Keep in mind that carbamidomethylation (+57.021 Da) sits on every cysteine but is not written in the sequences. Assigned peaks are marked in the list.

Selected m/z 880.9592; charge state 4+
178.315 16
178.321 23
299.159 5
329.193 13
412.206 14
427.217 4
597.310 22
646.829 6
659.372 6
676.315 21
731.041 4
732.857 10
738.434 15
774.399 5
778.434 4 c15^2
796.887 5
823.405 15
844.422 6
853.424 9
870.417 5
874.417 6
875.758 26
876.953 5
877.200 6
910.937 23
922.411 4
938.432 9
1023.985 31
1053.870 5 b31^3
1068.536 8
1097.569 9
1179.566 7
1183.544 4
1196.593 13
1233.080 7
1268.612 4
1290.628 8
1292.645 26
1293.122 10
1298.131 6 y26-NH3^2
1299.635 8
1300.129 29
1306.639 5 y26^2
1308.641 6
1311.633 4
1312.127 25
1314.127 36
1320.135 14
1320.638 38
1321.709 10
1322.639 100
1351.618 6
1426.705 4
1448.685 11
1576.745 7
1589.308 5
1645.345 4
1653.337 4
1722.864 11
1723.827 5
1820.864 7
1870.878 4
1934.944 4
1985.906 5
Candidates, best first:
1. TDKPIVVVGSMRPGTAMSADGMLNLYNAVAVAGSK (uncertain, 60%)
Measured neutral mass: 3519.808 Da

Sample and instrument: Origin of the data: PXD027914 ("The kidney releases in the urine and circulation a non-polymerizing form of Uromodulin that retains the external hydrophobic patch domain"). Sample details: organism: Homo sapiens; method: Orbitrap Fusion Lumos, trypsin digest, EThcD. Proteins were cut into peptides with trypsin. The experiment used EThcD for fragmentation.